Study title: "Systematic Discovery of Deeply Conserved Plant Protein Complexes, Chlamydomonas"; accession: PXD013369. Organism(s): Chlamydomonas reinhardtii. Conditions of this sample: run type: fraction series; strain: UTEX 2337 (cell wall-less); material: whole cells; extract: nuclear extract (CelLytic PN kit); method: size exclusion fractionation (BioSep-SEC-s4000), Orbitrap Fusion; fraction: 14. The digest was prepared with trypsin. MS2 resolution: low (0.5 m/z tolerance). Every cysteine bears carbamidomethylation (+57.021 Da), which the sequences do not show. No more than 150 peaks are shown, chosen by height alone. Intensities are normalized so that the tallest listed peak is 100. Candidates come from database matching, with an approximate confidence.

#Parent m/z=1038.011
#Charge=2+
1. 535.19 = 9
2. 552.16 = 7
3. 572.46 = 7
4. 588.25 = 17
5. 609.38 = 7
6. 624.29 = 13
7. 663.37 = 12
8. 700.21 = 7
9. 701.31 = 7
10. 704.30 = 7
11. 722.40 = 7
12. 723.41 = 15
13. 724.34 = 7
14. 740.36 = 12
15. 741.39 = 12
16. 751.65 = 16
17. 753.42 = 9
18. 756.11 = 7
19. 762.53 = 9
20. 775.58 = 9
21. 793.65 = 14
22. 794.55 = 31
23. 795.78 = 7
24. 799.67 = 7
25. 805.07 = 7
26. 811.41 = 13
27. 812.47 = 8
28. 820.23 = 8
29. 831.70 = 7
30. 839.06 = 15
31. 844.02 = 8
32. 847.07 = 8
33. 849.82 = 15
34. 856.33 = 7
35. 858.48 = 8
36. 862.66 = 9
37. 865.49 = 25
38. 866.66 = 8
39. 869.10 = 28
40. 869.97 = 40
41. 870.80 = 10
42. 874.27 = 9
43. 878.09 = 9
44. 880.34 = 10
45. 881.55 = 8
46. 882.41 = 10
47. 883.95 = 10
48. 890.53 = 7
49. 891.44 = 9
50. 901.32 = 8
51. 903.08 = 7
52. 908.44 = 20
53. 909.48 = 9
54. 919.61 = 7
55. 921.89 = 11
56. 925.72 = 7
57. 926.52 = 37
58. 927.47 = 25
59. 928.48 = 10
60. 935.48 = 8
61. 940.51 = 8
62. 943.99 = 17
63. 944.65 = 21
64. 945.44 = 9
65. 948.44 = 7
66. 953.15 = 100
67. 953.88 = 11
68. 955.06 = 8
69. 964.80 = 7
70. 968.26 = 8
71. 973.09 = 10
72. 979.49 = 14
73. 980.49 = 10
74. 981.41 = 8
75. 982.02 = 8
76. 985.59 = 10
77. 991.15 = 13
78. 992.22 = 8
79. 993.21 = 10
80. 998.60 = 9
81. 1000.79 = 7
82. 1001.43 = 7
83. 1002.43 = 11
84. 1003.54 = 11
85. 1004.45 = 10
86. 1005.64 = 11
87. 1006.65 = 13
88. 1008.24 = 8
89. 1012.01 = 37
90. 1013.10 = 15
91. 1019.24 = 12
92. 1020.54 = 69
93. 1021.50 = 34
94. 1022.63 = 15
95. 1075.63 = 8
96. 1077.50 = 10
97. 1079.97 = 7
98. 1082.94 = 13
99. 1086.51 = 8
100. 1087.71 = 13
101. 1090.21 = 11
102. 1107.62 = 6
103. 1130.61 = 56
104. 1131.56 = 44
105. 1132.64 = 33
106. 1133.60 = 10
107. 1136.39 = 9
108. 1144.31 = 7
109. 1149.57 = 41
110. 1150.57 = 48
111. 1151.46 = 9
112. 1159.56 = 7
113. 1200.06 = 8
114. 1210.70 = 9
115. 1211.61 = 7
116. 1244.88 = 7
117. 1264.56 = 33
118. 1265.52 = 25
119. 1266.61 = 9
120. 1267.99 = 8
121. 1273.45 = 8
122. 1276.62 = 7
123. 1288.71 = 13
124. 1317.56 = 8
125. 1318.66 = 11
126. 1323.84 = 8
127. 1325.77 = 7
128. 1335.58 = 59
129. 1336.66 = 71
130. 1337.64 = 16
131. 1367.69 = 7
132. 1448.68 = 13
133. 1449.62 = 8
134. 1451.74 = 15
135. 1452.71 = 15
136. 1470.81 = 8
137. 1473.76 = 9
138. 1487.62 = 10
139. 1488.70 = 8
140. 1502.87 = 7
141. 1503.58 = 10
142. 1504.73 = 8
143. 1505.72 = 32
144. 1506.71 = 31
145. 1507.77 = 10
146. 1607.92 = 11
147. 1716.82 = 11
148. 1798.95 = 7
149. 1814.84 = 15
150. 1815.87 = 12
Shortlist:
* LGPNSTGIADLGNNYNNVNK: 99%
Modified residues: none
Theoretical neutral mass: 2074.0079 Da
Intensity explained: 30%
Backbone bonds with an ion: 10 of 19
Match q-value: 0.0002
Stretches of unproven order: L1-G2, P3-T6, L11-G12, N14-Y15, N16-V18, N19-K20
Marked peaks:
m/z 588.25: y5
m/z 609.38: b7-H2O
m/z 722.40: b8-H2O
m/z 723.41: b8-NH3
m/z 724.34: b8-NH3 iso1
m/z 740.36: b8
m/z 753.42: y14++
m/z 811.41: b9
m/z 812.47: b9 iso1
m/z 865.49: y7
m/z 866.66: y7 iso1
m/z 908.44: b10-H2O
m/z 909.48: b10-H2O iso1
m/z 926.52: b10
m/z 927.47: b10 iso1
m/z 953.15: y18++
m/z 979.49: y8
m/z 980.49: y8 iso1
m/z 1149.57: y10
m/z 1210.70: b13
m/z 1211.61: b13 iso1
m/z 1264.56: y11
m/z 1265.52: y11 iso1
m/z 1317.56: y12-H2O
m/z 1335.58: y12
m/z 1448.68: y13
m/z 1449.62: y13 iso1
m/z 1470.81: b15-NH3
m/z 1487.62: b15
m/z 1505.72: y14
m/z 1506.71: y14 iso1
m/z 1814.84: b18
m/z 1815.87: b18 iso1